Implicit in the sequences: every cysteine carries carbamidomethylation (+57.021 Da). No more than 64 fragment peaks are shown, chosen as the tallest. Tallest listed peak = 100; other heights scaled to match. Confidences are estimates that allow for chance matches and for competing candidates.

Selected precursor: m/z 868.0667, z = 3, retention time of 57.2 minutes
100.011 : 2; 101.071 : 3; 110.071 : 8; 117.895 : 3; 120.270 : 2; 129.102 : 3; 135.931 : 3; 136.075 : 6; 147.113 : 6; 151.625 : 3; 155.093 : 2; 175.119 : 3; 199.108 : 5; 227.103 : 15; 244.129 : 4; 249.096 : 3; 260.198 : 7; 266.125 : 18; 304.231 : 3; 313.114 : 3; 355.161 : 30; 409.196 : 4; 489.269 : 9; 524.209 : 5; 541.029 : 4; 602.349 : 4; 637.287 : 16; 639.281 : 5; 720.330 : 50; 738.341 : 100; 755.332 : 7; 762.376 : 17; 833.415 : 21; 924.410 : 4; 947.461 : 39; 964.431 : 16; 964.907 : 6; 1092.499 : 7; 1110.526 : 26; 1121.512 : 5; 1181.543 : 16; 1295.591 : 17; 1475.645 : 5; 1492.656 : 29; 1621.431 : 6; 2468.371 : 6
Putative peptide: HQEELTPEQSQNAYNACLNDLK (confidence 99%)
Modified residues: only the fixed ones
Calculated mass: 2601.1765 Da
Matched intensity: 88%
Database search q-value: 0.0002
Precursor neutral mass: 2601.178 Da
Order not shown by the fragments: H1-Q2, P7-E8, S10-Q11, N19-D20
Labelled peaks:
100.011 : 2 none; 101.071 : 3 immonium Q; 110.071 : 8 immonium H; 117.895 : 3 none; 120.270 : 2 none; 129.102 : 3 y1-H2O; 135.931 : 3 none; 136.075 : 6 immonium Y; 147.113 : 6 y1; 151.625 : 3 none; 155.093 : 2 none; 175.119 : 3 none; 199.108 : 5 TP internal; 227.103 : 15 PE internal; 244.129 : 4 none; 249.096 : 3 b2-NH3; 260.198 : 7 y2; 266.125 : 18 b2; 304.231 : 3 none; 313.114 : 3 none; 355.161 : 30 PEQ internal; 409.196 : 4 b7-H2O²⁺; 489.269 : 9 y4; 524.209 : 5 b4; 541.029 : 4 none; 602.349 : 4 y5; 637.287 : 16 b5; 639.281 : 5 none; 720.330 : 50 b6-H2O; 738.341 : 100 b6; 755.332 : 7 none; 762.376 : 17 y6; 833.415 : 21 y7; 924.410 : 4 y16-NH3²⁺; 947.461 : 39 y8; 964.431 : 16 b8; 964.907 : 6 none; 1092.499 : 7 b9; 1110.526 : 26 y9; 1121.512 : 5 none; 1181.543 : 16 y10; 1295.591 : 17 y11; 1475.645 : 5 b13-NH3; 1492.656 : 29 b13; 1621.431 : 6 none; 2468.371 : 6 none

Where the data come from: Sample: Drosophila melanogaster. The sample: strain: w1118; material: sperm from seminal vesicles; time: 7 days old; medium: cornmeal medium. Proteins were proteolysed with trypsin. Acquired on Q Exactive.